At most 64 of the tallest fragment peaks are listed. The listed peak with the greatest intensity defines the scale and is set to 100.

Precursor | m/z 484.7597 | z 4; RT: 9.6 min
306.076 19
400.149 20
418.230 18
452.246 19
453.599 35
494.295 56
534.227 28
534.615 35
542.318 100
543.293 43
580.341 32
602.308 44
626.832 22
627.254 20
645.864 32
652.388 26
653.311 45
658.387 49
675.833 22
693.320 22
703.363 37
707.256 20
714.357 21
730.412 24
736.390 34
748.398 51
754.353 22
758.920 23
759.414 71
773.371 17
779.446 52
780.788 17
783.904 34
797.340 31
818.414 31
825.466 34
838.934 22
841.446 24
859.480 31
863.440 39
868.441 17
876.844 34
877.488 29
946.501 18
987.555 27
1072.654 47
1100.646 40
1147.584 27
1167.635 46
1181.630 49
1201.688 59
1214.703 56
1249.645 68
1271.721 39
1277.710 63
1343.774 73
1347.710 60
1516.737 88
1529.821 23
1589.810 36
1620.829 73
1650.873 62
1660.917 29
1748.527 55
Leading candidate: SRNGKTSKKITISDCGQL
Estimated confidence: 90%
Competing matches: none found
Elemental formula: C79H142N26O28S | Monoisotopic mass: 1935.0208 Da | Share of listed intensity explained: 22% | Bond coverage: 8 of 17 | From protein: Peptidyl-prolyl cis-trans isomerase A (Ppia, P17742) | Neutral mass: 1935.010 Da
Peak annotations: 494.295 is b9++; 542.318 is b10-NH3++; 543.293 is b5+; 602.308 is b17+++; 714.357 is b7-NH3+; 758.920 is b14++; 838.934 is b16++; 841.446 is b8-H2O+; 859.480 is b8+; 987.555 is b9+; 1072.654 is a10+; 1100.646 is b10+; 1201.688 is b11+

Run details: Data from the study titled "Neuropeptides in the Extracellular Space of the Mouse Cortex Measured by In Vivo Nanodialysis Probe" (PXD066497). This sample is of Mus musculus origin. Enzyme: none (no digestion step). The peptides were measured on timsTOF Pro.